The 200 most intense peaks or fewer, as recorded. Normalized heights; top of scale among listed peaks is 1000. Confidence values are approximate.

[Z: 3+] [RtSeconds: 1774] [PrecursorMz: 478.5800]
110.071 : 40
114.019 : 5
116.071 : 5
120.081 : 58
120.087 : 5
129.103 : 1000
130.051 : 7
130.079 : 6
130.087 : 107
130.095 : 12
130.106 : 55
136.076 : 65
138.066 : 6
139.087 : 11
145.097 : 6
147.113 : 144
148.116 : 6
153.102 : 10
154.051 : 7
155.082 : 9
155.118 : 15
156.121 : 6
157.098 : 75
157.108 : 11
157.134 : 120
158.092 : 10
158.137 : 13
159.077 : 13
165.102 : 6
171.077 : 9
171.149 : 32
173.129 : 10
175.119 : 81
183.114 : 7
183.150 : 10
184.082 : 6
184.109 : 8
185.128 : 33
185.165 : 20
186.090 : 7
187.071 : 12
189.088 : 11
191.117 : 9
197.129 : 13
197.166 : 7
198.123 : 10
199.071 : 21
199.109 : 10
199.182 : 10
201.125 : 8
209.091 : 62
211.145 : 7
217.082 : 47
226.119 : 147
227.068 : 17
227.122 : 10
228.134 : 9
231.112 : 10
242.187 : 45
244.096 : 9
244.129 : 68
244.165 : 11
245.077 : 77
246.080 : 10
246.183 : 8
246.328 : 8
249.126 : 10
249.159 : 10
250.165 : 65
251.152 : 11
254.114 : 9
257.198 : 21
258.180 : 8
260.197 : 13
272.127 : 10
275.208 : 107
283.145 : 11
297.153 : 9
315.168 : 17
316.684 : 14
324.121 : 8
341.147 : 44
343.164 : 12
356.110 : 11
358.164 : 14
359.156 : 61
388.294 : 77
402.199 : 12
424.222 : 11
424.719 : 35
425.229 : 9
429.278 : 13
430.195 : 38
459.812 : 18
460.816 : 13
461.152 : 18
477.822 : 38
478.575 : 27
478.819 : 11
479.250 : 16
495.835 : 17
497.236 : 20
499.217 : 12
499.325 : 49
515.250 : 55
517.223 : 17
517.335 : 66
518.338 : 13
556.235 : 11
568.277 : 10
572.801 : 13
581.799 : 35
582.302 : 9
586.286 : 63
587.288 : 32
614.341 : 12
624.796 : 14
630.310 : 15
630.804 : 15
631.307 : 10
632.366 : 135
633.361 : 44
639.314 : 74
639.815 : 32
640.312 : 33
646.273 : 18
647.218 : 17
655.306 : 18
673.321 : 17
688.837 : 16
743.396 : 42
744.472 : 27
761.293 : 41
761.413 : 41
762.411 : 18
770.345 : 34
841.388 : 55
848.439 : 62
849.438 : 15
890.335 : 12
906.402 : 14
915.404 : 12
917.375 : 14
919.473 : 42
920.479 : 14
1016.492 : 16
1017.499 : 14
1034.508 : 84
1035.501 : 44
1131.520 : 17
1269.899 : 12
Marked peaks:
129.103	a2
147.113	y1
632.366	y5
130.087	y1-NH3
275.208	y2
1034.508	y9
388.294	y3
245.077	int(ED)
157.098	b2
639.314	y11^2
244.129	a3
517.335	y4
250.165	y4-H2O^2
586.286	b6
848.439	y7
359.156	int(DKN(deam))
515.250	b5
499.325	y4-H2O
217.082	int(SE)
242.187	int(IK)
919.473	y8
743.396	y6-H2O
761.413	y6
430.195	int(DKN(deam)A)
581.799	y10^2
424.719	y7^2
640.312	y11^2 2nd isotope
587.288	b6 isotope
639.815	y11^2 isotope
478.575	parent^3
257.198	y2-H2O
199.071	int(SE-H2O)
497.236	b5-H2O
762.411	y6 isotope
655.306	b7-H2O
461.152	int(SEDE)
227.068	int(ED-H2O)
673.321	b7
315.168	int(KN(deam)A)
1016.492	y9-H2O
688.837	y12^2
630.804	y11-NH3^2
849.438	y7 isotope
630.310	y11-H2O^2
920.479	y8 isotope
316.684	y5^2
917.375	b9
358.164	int(DEI)
1017.499	y9-H2O isotope
518.338	y4 isotope
572.801	y10-H2O^2
159.077	int(AS)
187.071	int(N(deam)A)
614.341	y5-H2O
402.199	int(KN(deam)AS)
139.087	b2-H2O
189.088	int(SE-CO)
568.277	b6-H2O
631.307	y11-NH3^2 isotope
272.127	b3
249.126	b5-H2O^2
246.080	int(ED) isotope
254.114	b3-H2O
582.302	y10^2 isotope
258.180	y2-NH3
148.116	y1 isotope
Sequences that fit:
- GVDKN(deam)ASEDEIKK (prob. 90%)
Monoisotopic mass: 1432.7046 Da
Share of listed intensity explained: 66%
Bonds covered: 12 of 12
Protein: DnaJ homolog subfamily C member 7 (DNAJC7, Q99615)
Protein's organism: Homo sapiens
Observed mass: 1432.718 Da
Residues the ladder does not order: none

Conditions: Species of origin: Homo sapiens. The technique used to fragment the peptides was HCD.